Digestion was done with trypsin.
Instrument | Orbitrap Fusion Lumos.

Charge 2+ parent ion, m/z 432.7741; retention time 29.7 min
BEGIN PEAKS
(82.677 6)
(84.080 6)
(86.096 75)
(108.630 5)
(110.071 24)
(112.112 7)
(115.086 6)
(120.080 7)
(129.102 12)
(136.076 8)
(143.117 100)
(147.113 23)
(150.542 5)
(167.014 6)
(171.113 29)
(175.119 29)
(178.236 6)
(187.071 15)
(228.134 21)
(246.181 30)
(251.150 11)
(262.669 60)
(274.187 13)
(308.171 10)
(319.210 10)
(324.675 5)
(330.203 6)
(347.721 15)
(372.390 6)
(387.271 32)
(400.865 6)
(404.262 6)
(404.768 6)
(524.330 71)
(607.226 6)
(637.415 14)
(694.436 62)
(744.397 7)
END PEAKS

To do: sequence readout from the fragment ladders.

A neutral mass of 863.534 Da follows from the precursor at m/z 432.7741 with charge 2+.

We read the y series from the C-terminus, starting from water plus a proton (19.018):
y1 175.119: +156.101 = R
y2 274.187: +99.068 = V
y3 387.271: +113.084 = L/I
y4 524.330: +137.059 = H
y5 637.415: +113.085 = L/I
y6 694.436: +57.021 = G
MH+ exceeds the last y ion by 170.10, corresponding to possibly A + V, or G + L/I (order not shown)

b series read N-terminus first; origin at a proton (1.007):
b2 171.113: +170.106 = possibly A + V, or G + L/I (order not shown)
b3 228.134: +57.021 = G

From these steps alone: <170.106>GLHLVR. Leu and Ile weigh the same, so both are written L.

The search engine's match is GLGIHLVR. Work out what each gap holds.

The gap of 170.106 is GL, calculated 170.106.
The whole peptide comes to 863.534 Da, against 863.534 measured.

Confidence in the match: 99%
Matched peaks: {"y1": 175.119, "y2": 274.187, "y3": 387.271, "y4": 524.330, "y4²⁺": 262.669, "y5": 637.415, "y5²⁺": 319.210, "y6": 694.436, "y6²⁺": 347.721, "y7²⁺": 404.262, "b2": 171.113, "b3": 228.134, "a2": 143.117, "int(IH)": 251.150, "int(GIH)": 308.171, "immonium L/I": 86.096, "immonium H": 110.071, "y7²⁺ M+1": 404.768}